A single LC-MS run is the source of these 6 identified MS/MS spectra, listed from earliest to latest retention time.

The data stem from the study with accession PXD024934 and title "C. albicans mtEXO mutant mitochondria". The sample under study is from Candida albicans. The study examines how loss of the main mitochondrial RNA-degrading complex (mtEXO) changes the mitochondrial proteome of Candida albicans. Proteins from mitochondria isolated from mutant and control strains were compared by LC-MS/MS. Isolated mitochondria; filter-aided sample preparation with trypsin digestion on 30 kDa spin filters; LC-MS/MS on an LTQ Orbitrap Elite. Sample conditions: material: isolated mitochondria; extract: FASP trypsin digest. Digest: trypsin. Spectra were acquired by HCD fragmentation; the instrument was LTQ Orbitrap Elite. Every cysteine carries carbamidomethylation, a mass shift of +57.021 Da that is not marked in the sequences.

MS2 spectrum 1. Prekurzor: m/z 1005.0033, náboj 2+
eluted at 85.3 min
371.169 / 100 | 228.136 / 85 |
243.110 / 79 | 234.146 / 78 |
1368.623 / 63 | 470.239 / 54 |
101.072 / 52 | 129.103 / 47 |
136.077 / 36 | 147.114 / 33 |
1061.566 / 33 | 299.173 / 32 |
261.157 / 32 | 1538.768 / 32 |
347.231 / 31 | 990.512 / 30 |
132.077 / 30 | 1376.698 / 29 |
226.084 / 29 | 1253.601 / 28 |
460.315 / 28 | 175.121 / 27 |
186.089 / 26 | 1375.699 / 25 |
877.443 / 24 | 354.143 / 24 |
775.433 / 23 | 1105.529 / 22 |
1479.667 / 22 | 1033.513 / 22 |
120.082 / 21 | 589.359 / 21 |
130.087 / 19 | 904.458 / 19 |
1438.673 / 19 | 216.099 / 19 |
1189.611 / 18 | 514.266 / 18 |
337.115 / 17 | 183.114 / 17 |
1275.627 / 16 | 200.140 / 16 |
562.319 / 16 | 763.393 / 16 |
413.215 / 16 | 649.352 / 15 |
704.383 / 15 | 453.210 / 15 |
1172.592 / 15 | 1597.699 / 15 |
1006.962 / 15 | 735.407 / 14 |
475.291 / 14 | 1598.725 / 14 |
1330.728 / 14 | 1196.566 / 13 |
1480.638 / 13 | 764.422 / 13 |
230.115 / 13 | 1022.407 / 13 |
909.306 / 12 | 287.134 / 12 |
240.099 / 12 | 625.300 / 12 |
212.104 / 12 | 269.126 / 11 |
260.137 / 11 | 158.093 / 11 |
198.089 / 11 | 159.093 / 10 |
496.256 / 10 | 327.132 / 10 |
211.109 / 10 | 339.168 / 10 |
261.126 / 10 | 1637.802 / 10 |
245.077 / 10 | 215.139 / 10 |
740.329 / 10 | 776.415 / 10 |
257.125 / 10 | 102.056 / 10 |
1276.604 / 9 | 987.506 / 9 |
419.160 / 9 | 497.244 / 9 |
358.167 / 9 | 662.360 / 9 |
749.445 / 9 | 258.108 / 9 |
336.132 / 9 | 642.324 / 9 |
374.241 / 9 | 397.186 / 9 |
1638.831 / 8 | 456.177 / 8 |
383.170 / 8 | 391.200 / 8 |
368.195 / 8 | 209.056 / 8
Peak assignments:
ion	m/z
b3	371.169
b2	243.110
b4	470.239
imm(Q)	101.072
y1-H2O	129.103
imm(Y)	136.077
y1	147.114
y10	1061.566
internal-ALN	299.173
y2	261.157
y13	1538.768
y9	990.512
y12 isotope	1376.698
b2-NH3	226.084
y12	1375.699
y8	877.443
b3-NH3	354.143
y1-NH3	130.087
y11	1189.611
y5	562.319
y7	763.393
internal-ALNN	413.215
y6	649.352
b4-NH3	453.210
y11-NH3	1172.592
y4	475.291
imm(W)	159.093
y3	374.241
internal-QVY	391.200
Peptide: NQQVYWQALNNSSTINK as its M+1 isotope (99%)

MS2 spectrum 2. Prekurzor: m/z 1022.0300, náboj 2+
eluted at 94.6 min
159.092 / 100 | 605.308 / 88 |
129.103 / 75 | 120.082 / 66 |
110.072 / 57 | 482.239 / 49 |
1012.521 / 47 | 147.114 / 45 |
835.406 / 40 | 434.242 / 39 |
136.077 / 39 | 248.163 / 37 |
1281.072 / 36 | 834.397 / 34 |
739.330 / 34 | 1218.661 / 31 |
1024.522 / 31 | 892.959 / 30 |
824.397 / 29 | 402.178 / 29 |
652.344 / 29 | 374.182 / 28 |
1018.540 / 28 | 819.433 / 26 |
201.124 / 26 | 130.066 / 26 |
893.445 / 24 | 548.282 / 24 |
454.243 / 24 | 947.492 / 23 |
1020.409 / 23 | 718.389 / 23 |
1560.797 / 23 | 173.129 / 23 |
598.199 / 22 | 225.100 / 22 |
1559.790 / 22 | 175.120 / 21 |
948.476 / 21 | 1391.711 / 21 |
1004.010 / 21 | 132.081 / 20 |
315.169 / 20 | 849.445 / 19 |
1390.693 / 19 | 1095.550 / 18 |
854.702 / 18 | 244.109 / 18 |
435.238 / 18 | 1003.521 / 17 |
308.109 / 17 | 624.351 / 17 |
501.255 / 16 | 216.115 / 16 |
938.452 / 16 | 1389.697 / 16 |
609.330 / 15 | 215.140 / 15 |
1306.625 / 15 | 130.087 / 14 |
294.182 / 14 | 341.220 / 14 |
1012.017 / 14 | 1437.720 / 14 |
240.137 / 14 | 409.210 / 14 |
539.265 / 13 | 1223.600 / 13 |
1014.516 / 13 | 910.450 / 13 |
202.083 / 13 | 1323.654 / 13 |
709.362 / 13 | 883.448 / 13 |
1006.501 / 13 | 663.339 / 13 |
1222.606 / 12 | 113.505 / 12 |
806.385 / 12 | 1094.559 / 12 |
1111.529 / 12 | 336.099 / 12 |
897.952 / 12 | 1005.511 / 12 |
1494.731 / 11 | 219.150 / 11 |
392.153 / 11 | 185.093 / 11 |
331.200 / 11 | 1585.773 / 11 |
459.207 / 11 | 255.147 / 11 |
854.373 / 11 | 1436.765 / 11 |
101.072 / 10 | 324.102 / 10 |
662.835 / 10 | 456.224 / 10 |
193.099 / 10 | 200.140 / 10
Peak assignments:
ion	m/z
imm(W)	159.092
y5	605.308
y1-H2O	129.103
imm(H)	110.072
b4	482.239
p-H2O++	1012.521
y1	147.114
y3	434.242
y2	248.163
y11	1218.661
b10	1024.522
y17++	892.959
b8	824.397
internal-NWT	402.178
b6	652.344
y9	1018.540
y7	819.433
internal-SI	201.124
y4	548.282
a4	454.243
y8	947.492
y6	718.389
y15	1560.797
internal-SI-CO	173.129
internal-SH	225.100
b18++	948.476
y16++	849.445
y13	1390.693
b11	1095.550
a6	624.351
y9-NH3++	501.255
internal-TI	215.140
b13-H2O	1306.625
y1-NH3	130.087
b14	1437.720
b2-H2O	240.137
b5	539.265
b12	1223.600
b7	709.362
b10-H2O	1006.501
b13++ isotope	663.339
b8-H2O	806.385
b17++	897.952
b15	1494.731
imm(Q)	101.072
b13++	662.835
b9++	456.224
Peptide: KESHGLGN(+0.98)SIAQTIGNWTK as its M+1 isotope (90%)

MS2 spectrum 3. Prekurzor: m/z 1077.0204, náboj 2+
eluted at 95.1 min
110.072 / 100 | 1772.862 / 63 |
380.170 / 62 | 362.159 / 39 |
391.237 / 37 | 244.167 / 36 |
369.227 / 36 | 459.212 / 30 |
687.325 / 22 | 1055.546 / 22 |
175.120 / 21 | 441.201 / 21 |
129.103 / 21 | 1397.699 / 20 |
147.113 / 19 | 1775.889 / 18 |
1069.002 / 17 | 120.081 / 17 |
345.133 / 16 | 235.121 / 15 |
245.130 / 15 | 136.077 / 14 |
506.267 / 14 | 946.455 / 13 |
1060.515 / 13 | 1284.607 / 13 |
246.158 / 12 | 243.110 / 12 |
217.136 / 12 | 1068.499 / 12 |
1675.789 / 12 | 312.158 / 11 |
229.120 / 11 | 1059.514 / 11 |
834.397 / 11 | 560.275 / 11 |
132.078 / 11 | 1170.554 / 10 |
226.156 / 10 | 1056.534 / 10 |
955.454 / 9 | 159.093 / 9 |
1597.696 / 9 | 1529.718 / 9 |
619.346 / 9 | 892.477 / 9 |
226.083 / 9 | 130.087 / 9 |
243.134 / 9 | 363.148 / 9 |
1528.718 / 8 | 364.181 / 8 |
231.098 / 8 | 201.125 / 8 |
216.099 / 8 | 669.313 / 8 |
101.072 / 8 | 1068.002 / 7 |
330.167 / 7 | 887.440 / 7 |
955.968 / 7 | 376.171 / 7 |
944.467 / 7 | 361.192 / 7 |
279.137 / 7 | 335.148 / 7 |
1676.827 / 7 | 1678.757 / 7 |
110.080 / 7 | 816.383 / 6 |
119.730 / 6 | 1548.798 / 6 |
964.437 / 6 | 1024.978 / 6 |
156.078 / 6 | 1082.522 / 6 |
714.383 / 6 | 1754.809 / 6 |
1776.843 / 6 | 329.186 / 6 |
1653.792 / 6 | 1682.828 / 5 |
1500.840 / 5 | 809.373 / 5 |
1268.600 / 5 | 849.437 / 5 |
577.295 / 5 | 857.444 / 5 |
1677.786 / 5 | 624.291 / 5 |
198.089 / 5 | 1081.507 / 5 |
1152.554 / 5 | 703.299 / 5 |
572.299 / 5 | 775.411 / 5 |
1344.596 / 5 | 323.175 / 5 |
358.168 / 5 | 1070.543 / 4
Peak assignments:
ion	m/z
imm(H)	110.072
y15	1772.862
b3	380.170
b3-H2O	362.159
b4-H2O	459.212
y9	1055.546
y1	175.120
y12	1397.699
p-NH3++ 2nd isotope	1069.002
imm(F)	120.081
internal-HP	235.121
internal-PF	245.130
imm(Y)	136.077
y16-H2O++	946.455
y11	1284.607
y2	246.158
b2	243.110
internal-PF-CO	217.136
p-NH3++ isotope	1068.499
y14	1675.789
y5-NH3	560.275
y10	1170.554
y16++	955.454
y13 isotope	1529.718
y8	892.477
b2-NH3	226.083
b3-NH3	363.148
y13	1528.718
internal-TE	231.098
imm(Q)	101.072
p-NH3++	1068.002
internal-PFM	376.171
b8-H2O	964.437
y5	577.295
b5	624.291
y10-H2O	1152.554
y3-NH3	358.168
Peptide: NQHPFMLNDYTTLTTEAR as its M+1 isotope (99%)

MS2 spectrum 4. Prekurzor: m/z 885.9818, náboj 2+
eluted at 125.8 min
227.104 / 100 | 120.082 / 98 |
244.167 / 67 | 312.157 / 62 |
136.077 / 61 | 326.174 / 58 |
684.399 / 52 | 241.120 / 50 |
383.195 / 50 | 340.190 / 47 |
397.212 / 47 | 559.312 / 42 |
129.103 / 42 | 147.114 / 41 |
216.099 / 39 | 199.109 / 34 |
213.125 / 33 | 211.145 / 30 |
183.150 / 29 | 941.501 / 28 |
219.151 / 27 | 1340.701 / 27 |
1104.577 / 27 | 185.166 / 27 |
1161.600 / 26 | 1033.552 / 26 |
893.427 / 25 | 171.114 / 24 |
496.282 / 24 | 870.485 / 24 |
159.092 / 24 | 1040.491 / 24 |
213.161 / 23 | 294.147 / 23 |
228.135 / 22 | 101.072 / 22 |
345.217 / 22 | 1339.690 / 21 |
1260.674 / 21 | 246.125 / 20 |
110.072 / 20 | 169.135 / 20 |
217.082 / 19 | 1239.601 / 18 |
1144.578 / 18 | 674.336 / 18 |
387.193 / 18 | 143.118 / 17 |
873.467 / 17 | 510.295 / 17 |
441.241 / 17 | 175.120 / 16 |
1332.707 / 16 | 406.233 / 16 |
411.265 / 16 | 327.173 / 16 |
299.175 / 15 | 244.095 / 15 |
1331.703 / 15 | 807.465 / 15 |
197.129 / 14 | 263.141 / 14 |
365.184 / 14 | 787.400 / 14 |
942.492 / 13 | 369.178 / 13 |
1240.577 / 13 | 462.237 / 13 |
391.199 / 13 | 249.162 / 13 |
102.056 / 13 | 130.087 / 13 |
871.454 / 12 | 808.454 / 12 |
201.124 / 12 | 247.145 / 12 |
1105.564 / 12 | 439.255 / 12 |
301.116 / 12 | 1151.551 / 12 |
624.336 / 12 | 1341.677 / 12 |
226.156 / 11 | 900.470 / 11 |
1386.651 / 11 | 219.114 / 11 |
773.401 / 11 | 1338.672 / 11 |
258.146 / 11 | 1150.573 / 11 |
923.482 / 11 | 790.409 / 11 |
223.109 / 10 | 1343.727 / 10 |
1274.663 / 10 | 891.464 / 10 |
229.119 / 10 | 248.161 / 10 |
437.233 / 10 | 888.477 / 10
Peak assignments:
ion	m/z
y2	244.167
imm(Y)	136.077
internal-PEV	326.174
y6	684.399
b3	340.190
internal-PEVA	397.212
y1-H2O	129.103
y1	147.114
b2	211.145
a2	183.150
y9	1161.600
y8	1033.552
internal-PEVAV	496.282
y7	870.485
imm(W)	159.092
imm(Q)	101.072
y3	345.217
y10	1260.674
y9-NH3	1144.578
b5	510.295
internal-PELT	441.241
y11 isotope	1332.707
a4	411.265
internal-AVQ	299.175
y11	1331.703
internal-AVQY	462.237
internal-VQY	391.199
imm(E)	102.056
y1-NH3	130.087
b4	439.255
internal-PEVAVQ	624.336
y2-H2O	226.156
b8	900.470
Peptide: IPEVAVQYWPELTPK as its M+1 isotope (99%)

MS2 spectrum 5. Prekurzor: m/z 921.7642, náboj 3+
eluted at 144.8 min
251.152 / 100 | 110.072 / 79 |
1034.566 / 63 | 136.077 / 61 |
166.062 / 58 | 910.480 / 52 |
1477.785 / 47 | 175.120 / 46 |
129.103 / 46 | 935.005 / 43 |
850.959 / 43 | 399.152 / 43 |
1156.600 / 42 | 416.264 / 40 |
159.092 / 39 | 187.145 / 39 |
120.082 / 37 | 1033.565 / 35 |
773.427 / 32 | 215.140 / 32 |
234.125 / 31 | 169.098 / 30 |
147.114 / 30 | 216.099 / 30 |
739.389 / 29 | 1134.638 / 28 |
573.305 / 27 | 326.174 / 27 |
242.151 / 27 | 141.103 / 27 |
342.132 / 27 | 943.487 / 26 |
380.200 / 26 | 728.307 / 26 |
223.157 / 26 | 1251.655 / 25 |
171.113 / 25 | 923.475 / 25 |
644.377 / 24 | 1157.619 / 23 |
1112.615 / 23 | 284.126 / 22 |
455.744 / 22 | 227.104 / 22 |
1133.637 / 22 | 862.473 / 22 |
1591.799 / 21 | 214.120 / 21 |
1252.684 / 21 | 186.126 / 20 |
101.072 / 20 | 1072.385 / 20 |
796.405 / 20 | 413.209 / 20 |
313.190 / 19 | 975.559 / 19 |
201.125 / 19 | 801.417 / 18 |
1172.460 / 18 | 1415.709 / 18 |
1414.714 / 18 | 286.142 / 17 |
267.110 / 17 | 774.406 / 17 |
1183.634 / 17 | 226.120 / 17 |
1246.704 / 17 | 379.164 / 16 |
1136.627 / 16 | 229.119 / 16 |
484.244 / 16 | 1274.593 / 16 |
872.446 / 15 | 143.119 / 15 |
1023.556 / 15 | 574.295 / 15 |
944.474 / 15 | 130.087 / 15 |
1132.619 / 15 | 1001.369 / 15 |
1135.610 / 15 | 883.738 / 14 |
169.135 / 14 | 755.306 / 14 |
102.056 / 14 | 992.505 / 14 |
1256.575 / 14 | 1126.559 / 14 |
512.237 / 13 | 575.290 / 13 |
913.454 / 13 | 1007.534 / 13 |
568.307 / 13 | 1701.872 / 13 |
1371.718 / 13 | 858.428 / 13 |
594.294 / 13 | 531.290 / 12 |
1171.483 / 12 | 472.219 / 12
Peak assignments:
ion	m/z
b2	251.152
imm(H)	110.072
y7	910.480
y12	1477.785
y1	175.120
y3	416.264
y6	773.427
y12++	739.389
internal-PED	342.132
b3	380.200
a2	223.157
y10	1251.655
y5	644.377
y7++	455.744
y13	1591.799
imm(Q)	101.072
y13++	796.405
internal-DAV	286.142
y15-H2O++	872.446
y8	1023.556
b8	1001.369
y22+++	883.738
b6	755.306
imm(E)	102.056
y21++	1256.575
y4	531.290
b10	1171.483
Peptide: IHEDEMMDAVNPEDLLHEIDLQR as its M+1 isotope (95%) / IHEDEMMDAVN(+0.98)PEDLLHEIDLQR (5%)

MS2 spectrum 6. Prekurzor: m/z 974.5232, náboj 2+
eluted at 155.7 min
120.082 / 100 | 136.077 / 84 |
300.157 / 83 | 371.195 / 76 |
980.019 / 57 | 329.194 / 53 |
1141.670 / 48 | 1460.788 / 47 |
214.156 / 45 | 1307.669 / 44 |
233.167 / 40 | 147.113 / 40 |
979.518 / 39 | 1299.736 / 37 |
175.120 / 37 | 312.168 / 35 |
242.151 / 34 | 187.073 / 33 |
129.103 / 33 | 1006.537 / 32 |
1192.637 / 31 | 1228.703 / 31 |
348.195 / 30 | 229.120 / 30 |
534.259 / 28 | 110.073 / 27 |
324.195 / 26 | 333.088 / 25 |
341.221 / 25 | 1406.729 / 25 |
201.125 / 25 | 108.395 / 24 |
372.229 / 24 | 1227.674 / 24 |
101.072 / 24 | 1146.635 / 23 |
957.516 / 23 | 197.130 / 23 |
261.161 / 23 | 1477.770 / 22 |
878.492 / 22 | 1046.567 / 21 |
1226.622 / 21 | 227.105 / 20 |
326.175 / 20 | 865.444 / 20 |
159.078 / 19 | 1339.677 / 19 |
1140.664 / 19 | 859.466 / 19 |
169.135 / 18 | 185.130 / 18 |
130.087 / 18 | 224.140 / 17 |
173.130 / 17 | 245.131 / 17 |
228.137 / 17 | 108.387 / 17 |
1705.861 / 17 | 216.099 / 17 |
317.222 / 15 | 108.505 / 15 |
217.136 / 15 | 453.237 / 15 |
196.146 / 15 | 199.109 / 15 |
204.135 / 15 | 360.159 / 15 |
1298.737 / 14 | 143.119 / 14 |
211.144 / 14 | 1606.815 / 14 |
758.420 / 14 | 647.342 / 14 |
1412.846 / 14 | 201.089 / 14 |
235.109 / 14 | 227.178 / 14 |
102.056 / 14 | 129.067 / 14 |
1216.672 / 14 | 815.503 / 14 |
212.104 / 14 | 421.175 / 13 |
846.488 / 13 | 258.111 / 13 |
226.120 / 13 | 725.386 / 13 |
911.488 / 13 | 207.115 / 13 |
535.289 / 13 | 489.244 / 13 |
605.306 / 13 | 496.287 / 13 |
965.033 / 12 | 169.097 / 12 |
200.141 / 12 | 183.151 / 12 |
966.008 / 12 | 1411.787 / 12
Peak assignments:
ion	m/z
imm(F)	120.082
internal-VEA	300.157
a2	214.156
y11	1307.669
y1	175.120
b2	242.151
y8	1006.537
y10	1192.637
internal-VFT	348.195
b3-NH3	324.195
b3	341.221
y12	1406.729
a1	101.072
y13	1477.770
y7	859.466
b2-H2O	224.140
b4-NH3	453.237
y14	1606.815
y6	758.420
imm(E)	102.056
Peptide: QLVEAVDSVFTELNLNR as its M+1 isotope (99%)